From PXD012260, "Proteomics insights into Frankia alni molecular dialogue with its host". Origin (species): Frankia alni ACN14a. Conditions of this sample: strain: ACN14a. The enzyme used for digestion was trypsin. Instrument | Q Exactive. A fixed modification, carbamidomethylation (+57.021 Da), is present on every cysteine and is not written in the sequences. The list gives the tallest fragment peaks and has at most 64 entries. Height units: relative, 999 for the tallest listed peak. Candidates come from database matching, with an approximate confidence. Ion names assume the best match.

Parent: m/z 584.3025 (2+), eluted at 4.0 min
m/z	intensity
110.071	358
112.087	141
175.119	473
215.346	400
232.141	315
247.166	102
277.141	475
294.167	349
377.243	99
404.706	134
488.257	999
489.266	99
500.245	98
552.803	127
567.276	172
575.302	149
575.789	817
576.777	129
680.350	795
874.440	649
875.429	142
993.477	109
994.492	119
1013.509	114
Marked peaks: y1+ +R 175.119 | y4+ +QAN 488.257 | y8+ 874.440 | b2+ +HR 294.167 | b6+ 680.350 | b7++ +Q 404.706 | b9+ +AN 993.477 | y9-NH3+ 1013.509 | b2-NH3+ 277.141 | precursor-H2O++ 575.302 | precursor-NH3++ 575.789 | imm(H) 110.071 | imm(R-NH3) 112.087
Best match: HRISADQANR
Match confidence: fairly confident
PTMs: none
Monoisotopic mass: 1166.5905 Da
Precursor error: -0.0 ppm
Matched intensity: 76%
Cleavages seen: 4 of 9
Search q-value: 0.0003
From protein: Fatty acid oxidation complex alpha-subunit (FRAAL2096, Q0RNZ0)
Position in protein: 397-406
Taxon: Frankia alni
Residues the ladder does not order: H1-R2, I3-D6, A8-N9